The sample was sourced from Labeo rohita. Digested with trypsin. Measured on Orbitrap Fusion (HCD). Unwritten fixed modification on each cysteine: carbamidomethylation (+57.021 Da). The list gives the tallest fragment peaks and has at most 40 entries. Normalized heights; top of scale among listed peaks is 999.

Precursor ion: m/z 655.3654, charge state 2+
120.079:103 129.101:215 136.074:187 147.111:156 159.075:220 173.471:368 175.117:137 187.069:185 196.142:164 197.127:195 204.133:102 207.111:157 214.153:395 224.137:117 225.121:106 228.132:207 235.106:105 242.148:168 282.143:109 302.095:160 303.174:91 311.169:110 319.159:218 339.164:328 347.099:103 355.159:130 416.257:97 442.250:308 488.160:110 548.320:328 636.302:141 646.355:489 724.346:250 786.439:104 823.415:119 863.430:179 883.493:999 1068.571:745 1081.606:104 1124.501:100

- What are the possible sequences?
  QLGGAPEQLLQR
Probability: 99%

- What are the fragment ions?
  175.117,y1
303.174,y2
416.257,y3
786.439,y6
883.493,y7
442.250,y7²⁺
1068.571,y10
242.148,b2
224.137,b2-H2O
225.121,b2-NH3
282.143,b3-NH3
339.164,b4-NH3
214.153,a2
646.355,p-H2O²⁺
228.132,internal LGG
355.159,internal PEQ

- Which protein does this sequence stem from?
  palmitoyl-protein hydrolase (ROHU_014876, A0A498NRZ8), residues 271 to 282 (other genes whose proteins hold it: 1).

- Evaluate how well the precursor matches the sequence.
  Calc. m/z 655.3648, error +1.0 ppm.

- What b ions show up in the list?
  b2.